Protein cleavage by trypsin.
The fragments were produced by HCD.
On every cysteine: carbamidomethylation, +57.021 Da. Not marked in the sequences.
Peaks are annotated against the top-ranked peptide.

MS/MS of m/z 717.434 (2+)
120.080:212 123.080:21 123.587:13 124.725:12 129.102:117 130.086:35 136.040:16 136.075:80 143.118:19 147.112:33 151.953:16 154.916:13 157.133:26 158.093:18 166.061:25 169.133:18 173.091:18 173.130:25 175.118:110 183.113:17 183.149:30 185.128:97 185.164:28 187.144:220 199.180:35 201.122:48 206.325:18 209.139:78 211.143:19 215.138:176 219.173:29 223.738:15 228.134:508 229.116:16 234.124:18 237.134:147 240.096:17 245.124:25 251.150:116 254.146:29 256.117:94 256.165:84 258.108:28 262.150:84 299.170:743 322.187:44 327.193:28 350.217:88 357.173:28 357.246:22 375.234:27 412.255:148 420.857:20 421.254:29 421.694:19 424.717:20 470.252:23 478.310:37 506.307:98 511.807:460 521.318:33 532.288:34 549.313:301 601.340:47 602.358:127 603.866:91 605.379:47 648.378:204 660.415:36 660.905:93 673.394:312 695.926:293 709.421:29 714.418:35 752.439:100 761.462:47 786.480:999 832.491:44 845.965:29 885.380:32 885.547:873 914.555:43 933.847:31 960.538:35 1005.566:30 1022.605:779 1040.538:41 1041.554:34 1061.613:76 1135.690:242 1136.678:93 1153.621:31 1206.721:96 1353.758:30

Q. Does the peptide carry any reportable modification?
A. Reportable modification: yes; carbamylation on the N-terminus.

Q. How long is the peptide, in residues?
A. Its length is 13 residues.

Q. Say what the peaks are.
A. 175.118 [y1]; 262.150 [y2]; 375.234 [y3]; 602.358 [y5]; 673.394 [y6]; 786.480 [y7]; 885.547 [y8]; 1022.605 [y9]; 511.807 [y9^2]; 1135.690 [y10]; 1206.721 [y11]; 603.866 [y11^2]; 660.415 [y12^2]; 228.134 [b2]; 299.170 [b3]; 412.255 [b4]; 549.313 [b5]; 648.378 [b6]; 761.462 [b7]; 832.491 [b8]; 158.093 [y1-17]; 245.124 [y2-17]; 1005.566 [y9-17]; 521.318 [b10-18^2]; 157.133 [internal LA-28]; 173.130 [internal IS-28]; 183.113 [internal IS-18]; 185.128 [internal LA]; 201.122 [internal IS]; 209.139 [internal HV-28]; 237.134 [internal HV]; 251.150 [internal LH]; 322.187 [internal ALH]; 350.217 [internal LHV]; 421.254 [internal ALHV]

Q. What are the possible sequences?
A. [Carbamyl]-ALALHVLAQVISR
Reliability: confident, 99%

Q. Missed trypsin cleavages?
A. No missed cleavages.